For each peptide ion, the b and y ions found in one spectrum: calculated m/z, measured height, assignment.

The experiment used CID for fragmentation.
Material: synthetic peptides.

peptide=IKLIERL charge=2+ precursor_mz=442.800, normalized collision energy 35
132.102 2 y1
242.186 23 b2
288.203 3 y2
322.211 1 y5^2+
355.270 10 b3
377.253 11 b6^2+
386.258 38 y6^2+
417.246 8 y3
468.354 2 b4
530.330 24 y4
597.397 5 b5
643.414 100 y5
753.498 2 b6
771.509 3 y6

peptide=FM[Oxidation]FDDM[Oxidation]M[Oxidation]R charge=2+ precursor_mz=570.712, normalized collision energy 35
295.111 34 b2
322.154 2 y2
423.660 5 y6^2+
442.180 10 b3
469.190 10 y3
497.177 13 y7^2+
557.206 6 b4
584.217 9 y4
672.233 6 b5
699.244 23 y5
846.312 100 y6
993.347 1 y7

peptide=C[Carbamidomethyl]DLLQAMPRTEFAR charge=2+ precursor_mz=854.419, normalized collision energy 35
276.065 2 b2
389.149 7 b3
393.224 7 y3
502.233 1 b4
522.267 1 y4
603.806 1 y10^2+
623.315 3 y5
660.348 2 y11^2+
701.329 2 b6
716.890 100 y12^2+
774.404 1 y13^2+
779.416 1 y6
832.369 11 b7
876.469 3 y7
1007.509 2 y8
1078.546 1 y9
1085.523 2 b9
1315.613 8 b11
1462.682 1 b12
1533.719 5 b13

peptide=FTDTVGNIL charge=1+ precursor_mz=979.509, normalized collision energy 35
515.319 4 y5
564.266 8 b5
616.366 4 y6
621.288 3 b6
731.393 2 y7
735.331 11 b7
848.415 100 b8

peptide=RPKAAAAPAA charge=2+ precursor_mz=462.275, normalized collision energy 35
161.092 2 y2
254.161 12 b2
258.145 72 y3
329.182 6 y4
333.706 3 b7^2+
382.256 32 b3
384.224 11 y9^2+
400.219 1 y5
417.751 53 b9^2+
453.293 26 b4
524.330 5 b5
595.367 11 b6
666.405 100 b7
670.388 8 y8
767.441 2 y9